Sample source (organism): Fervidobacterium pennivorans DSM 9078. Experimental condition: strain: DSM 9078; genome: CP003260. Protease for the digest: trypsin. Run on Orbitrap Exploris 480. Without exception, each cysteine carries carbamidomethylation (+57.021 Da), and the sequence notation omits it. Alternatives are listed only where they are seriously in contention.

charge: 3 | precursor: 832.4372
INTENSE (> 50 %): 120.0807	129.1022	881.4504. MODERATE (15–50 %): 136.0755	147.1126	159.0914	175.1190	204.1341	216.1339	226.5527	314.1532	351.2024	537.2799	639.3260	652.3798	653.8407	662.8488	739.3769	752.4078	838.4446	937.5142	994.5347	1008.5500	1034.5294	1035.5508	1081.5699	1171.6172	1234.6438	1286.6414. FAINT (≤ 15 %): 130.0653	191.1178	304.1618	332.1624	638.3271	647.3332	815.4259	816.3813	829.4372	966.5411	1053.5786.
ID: YRGYVIELSKDYAVVTTWFGK
Match confidence: very high
Mods: none
Chemical formula: C119H175N27O32
Theoretical neutral mass: 2494.2896 Da
Precursor error: +0.0 ppm
Intensity explained: 80%
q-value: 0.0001
Source protein: PDZ domain-containing protein (Ferpe_0387, H9UAI4)
Ion assignments:
120.0807 immonium F
129.1022 y1-H2O
136.0755 immonium Y
147.1126 y1
159.0914 immonium W
204.1341 y2
216.1339 internal SK
351.2024 y3
537.2799 y4
638.3271 y5
639.3260 b5
653.8407 b11-H2O^2+
662.8488 b11^2+
739.3769 y6
752.4078 b6
829.4372 b14^2+
838.4446 y7
881.4504 b7
937.5142 y8
966.5411 a8
994.5347 b8
1008.5500 y9
1053.5786 a9
1081.5699 b9
1171.6172 y10
1286.6414 y11